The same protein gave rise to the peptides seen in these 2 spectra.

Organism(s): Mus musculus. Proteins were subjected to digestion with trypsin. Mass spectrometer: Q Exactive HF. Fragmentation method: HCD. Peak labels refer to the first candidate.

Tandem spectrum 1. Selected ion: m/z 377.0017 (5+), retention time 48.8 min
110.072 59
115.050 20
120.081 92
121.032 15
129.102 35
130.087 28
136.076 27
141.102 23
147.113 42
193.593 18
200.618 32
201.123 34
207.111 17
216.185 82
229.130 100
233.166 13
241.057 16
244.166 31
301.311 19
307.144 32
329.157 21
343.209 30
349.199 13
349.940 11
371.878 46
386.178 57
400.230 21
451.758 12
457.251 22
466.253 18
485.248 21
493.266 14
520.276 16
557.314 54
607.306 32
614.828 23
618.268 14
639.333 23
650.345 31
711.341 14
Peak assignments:
mz,ion
147.113,y1
307.144,y3
618.268,y6
557.314,y10^2+
371.878,y10^3+
614.828,y11^2+
650.345,y12^2+
466.253,y13^3+
115.050,b2
386.178,b4
193.593,b4^2+
485.248,b5
129.102,y1-H2O
130.087,y1-NH3
457.251,a5
329.157,int(GDR)
110.072,H immonium
Suggested sequence: GGDRVPADLRIISSHGCK
Est. probability: 99%

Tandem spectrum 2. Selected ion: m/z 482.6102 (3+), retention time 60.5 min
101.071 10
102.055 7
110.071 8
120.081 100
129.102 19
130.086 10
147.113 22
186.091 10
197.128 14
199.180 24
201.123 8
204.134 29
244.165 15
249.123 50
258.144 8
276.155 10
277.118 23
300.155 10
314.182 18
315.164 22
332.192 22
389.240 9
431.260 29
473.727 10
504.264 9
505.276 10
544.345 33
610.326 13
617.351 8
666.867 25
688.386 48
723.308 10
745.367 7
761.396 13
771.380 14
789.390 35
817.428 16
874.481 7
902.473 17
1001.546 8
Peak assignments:
mz,ion
147.113,y1
204.134,y2
332.192,y3
431.260,y4
544.345,y5
610.326,y11^2+
666.867,y12^2+
789.390,b7
902.473,b8
129.102,y1-H2O
130.086,y1-NH3
314.182,y3-H2O
315.164,y3-NH3
771.380,b7-H2O
199.180,a2
761.396,a7
874.481,a8
101.071,Q immonium
Suggested sequence: ILDRCSTILVQGK
Est. probability: 99%
Further peaks fit a co-eluting peptide: FEALDIEK [z=2] - y2 276.155, b2 277.118, y3 389.240, y4 504.264, y5 617.351, y6 688.386, y7 817.428

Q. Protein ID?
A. Sodium/potassium-transporting ATPase subunit alpha-2 (Atp1a2, Q6PIE5).

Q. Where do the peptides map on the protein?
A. GGDRVPADLRIISSHGCK (193-210), ILDRCSTILVQGK (511-523).

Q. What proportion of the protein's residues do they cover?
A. 31/1020 residues (3%).